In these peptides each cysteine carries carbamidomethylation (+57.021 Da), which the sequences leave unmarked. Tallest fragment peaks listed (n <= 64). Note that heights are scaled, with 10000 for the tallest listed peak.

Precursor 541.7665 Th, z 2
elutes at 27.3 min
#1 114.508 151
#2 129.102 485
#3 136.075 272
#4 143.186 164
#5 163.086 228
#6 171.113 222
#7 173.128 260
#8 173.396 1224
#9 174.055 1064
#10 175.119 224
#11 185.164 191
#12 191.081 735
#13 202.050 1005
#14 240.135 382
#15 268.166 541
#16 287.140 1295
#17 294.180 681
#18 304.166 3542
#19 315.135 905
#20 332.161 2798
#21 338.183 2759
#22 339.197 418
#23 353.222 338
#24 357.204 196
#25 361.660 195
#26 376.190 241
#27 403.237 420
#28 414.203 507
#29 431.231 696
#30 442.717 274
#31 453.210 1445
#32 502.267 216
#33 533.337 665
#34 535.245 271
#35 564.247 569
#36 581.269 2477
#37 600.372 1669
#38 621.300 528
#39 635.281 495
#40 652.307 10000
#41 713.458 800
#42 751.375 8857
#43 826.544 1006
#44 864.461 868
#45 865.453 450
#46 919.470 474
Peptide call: W[Dioxidation]LVAQDYR
Assignment confidence: fairly confident
Precursor mass error: -0.7 ppm
Matched intensity: 70%
Bonds covered: 7 of 7
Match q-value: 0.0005
Protein: Bacterial membrane protein YfhO (FEAC_03120, A0A0D8FXK0)
Residues: 51-58
Precursor neutral mass: 1081.518 Da
Residues whose order the peaks leave open: none
Peak labels: {"imm(Y)": 136.075, "int(VA)": 171.113, "y1": 175.119, "a1": 191.081, "a2": 304.166, "b2": 332.161, "y2": 338.183, "y6^2": 376.190, "a3": 403.237, "int(VAQD)": 414.203, "b3": 431.231, "y3": 453.210, "b4": 502.267, "y4-NH3": 564.247, "y4": 581.269, "y5-NH3": 635.281, "y5": 652.307, "y6": 751.375, "y7": 864.461}

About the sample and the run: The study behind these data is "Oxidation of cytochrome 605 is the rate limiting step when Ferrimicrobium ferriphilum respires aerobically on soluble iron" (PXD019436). The sample analysed here came from Ferrimicrobium acidiphilum DSM 19497. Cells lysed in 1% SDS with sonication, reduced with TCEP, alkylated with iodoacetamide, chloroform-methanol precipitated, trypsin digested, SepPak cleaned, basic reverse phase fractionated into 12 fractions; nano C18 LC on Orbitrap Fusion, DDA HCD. Experimental condition: run type: fraction series; strain: DSM 19497; material: cells; fraction: basic reverse phase fraction 11. Peptides were generated by digestion with trypsin. The mass spectrometer used was Orbitrap Fusion, with HCD as the fragmentation method.